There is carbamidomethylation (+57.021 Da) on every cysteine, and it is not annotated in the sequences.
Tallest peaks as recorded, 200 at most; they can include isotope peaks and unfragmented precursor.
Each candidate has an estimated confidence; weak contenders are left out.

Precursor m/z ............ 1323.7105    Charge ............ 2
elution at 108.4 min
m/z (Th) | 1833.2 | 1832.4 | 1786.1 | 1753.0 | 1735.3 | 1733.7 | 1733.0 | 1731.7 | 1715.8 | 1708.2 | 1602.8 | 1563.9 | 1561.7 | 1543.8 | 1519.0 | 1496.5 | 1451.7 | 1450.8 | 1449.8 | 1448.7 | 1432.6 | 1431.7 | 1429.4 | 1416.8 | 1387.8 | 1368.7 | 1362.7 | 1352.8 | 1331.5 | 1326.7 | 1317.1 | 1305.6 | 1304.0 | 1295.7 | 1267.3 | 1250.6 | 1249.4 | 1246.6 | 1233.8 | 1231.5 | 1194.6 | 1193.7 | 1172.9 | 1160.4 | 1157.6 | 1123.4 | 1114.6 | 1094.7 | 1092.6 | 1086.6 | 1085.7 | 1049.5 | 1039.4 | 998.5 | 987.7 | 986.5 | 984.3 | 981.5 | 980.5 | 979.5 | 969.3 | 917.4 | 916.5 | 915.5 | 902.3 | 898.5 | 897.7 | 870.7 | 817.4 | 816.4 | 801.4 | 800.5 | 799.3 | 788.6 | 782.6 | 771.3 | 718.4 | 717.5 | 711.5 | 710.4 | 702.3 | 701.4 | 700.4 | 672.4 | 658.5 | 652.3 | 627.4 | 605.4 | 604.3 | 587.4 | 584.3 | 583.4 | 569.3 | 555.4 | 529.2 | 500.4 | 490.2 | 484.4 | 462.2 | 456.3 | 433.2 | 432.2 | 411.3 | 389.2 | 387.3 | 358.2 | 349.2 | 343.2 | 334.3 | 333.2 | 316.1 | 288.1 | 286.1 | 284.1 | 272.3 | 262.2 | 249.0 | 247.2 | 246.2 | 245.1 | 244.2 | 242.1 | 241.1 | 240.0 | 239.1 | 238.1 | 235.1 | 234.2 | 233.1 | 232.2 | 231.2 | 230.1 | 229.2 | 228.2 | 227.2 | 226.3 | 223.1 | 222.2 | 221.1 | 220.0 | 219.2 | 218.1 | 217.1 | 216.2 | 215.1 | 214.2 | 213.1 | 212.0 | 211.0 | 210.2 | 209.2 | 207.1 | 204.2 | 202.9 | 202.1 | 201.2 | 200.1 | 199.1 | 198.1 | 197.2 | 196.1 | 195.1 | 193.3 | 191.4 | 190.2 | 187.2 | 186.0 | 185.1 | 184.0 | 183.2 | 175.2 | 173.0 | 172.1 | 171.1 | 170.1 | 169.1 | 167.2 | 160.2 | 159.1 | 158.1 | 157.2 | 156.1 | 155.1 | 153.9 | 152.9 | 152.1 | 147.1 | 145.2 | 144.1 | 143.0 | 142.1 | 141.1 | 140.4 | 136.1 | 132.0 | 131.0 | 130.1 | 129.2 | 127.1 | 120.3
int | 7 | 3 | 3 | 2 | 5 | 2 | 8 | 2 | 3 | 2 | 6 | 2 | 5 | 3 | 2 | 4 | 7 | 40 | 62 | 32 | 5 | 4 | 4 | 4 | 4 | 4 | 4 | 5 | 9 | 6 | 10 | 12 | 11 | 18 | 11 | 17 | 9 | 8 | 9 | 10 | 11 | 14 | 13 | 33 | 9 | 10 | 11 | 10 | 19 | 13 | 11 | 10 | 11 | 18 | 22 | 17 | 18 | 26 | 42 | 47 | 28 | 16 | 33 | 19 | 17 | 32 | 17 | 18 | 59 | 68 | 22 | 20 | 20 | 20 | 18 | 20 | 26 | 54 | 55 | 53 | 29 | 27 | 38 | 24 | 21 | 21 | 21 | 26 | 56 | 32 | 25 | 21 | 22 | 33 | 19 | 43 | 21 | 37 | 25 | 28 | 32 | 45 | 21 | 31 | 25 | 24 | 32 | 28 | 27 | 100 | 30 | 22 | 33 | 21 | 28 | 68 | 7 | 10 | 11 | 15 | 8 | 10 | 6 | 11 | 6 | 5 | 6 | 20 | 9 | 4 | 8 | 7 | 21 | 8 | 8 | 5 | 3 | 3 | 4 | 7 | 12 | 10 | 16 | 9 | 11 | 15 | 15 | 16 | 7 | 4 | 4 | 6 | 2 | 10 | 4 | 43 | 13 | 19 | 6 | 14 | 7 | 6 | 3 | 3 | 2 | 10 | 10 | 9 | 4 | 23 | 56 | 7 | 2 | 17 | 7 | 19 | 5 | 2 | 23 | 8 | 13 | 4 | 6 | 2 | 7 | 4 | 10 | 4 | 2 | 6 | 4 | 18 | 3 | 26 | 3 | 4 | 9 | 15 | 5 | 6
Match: NFAVGDLVVVALPGTTLPGDFTISSR
Match probability: 99%
Modified residues: none
Molecular formula: C120H192N30O37
Intensity explained: 30%
Cleavages seen: 17 of 25
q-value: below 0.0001
Protein match: Phenylalanine--tRNA ligase beta subunit (pheT, I7G3K9)
Identified fragments:
157.2,y1-H2O
175.2,y1
234.2,a2
244.2,b2-H2O or y2-H2O
245.1,b2-NH3 or y2-NH3
262.2,y2 or b2
316.1,b3-NH3
333.2,b3
349.2,y3
432.2,b4
462.2,y4
587.4,b6-NH3
604.3,b6
605.4,b6 M+1
700.4,b7-NH3
710.4,y6
717.5,b7
718.4,b7 M+1
799.3,b8-NH3
816.4,b8
898.5,b9-NH3
915.5,b9
979.5,y9
1085.7,b11
1092.6,y10
1193.7,y11
1194.6,y11 M+1
1295.7,b13
1352.8,b14
1431.7,y14-NH3
1448.7,y14
1543.8,y15-H2O

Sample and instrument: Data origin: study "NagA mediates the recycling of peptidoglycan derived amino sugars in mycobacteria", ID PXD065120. The analysed material came from Mycolicibacterium smegmatis. Conditions of this sample: material: whole cells; medium: Middlebrook 7H9; time: mid-exponential phase (OD600 0.8); genotype: wild type. Protease: trypsin. For these measurements the instrument was Orbitrap Fusion. Fragment m/z values are accurate only to about 0.5.